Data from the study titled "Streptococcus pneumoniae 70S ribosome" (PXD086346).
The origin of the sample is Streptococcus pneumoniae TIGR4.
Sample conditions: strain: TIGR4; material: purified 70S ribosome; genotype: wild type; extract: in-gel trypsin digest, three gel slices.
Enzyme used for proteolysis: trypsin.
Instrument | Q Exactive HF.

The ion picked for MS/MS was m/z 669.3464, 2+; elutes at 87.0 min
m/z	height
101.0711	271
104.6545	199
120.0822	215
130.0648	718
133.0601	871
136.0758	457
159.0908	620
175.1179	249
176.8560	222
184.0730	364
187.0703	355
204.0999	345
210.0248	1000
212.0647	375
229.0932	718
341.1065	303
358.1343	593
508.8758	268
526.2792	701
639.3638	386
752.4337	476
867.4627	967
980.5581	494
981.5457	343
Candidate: NNEIDLIGFFR - 99%
Molecular formula: C61H92N16O18
Mass error: +0.5 ppm
Bonds covered: 7 of 10
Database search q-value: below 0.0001
Protein match: Acyltransferase 3 domain-containing protein (SP_2057, A0A0H2URY7)
Taxon: Streptococcus pneumoniae
Precursor neutral mass: 1336.678 Da
Ion assignments:
* 120.08 = immonium F
* 175.12 = y1
* 212.06 = b2-NH3
* 229.09 = b2
* 341.11 = b3-NH3
* 358.13 = b3
* 526.28 = y4
* 639.36 = y5
* 752.43 = y6
* 867.46 = y7
* 980.56 = y8